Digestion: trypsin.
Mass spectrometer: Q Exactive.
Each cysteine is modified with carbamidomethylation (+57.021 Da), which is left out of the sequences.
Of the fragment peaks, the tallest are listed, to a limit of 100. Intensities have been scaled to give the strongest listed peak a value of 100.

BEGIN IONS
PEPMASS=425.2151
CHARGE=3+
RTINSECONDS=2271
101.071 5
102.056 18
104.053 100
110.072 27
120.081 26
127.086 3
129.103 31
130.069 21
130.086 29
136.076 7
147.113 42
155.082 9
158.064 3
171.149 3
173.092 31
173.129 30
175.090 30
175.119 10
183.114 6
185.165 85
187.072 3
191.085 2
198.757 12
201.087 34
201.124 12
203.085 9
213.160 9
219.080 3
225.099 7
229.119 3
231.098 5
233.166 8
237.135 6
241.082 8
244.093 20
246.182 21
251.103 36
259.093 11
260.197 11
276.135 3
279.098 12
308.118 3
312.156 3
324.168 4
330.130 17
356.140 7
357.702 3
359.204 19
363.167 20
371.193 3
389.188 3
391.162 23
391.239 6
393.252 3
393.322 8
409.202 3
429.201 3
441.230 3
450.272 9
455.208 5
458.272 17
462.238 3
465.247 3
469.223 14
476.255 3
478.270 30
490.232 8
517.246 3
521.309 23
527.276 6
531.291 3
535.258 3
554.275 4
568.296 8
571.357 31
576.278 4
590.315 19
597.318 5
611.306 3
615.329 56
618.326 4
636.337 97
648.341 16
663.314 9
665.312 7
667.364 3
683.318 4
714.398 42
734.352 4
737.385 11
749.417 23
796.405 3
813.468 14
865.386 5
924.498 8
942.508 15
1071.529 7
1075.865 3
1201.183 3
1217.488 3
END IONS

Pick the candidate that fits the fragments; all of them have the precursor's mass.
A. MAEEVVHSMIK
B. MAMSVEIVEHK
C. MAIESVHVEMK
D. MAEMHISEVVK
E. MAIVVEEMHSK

Choice A (MAEEVVHSMIK).

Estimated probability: 0.99
Interpreted peaks: {"147.11": "y1", "260.20": "y2", "391.24": "y3", "478.27": "y4", "615.33": "y5", "714.40": "y6", "357.70": "y6^2", "813.47": "y7", "942.51": "y8", "203.09": "b2", "129.10": "y1-H2O", "130.09": "y1-NH3", "597.32": "y5-H2O", "924.50": "y8-H2O", "527.28": "y9-H2O^2", "865.39": "b8-H2O", "175.09": "a2", "324.17": "int(VHS)", "330.13": "int(AEE)", "356.14": "int(HSM)", "429.20": "int(AEEV)", "455.21": "int(VHSM)", "465.25": "int(EVVH)", "469.22": "int(HSMI)", "102.06": "imm(E)", "104.05": "imm(M)", "110.07": "imm(H)"}
Likely also present: VIDAGFVK, charge 2, m/z 424.75; its peaks: b2 213.16, y2 246.18, y3 393.25, y4 450.27, y5 521.31, y6 636.34, y7 749.42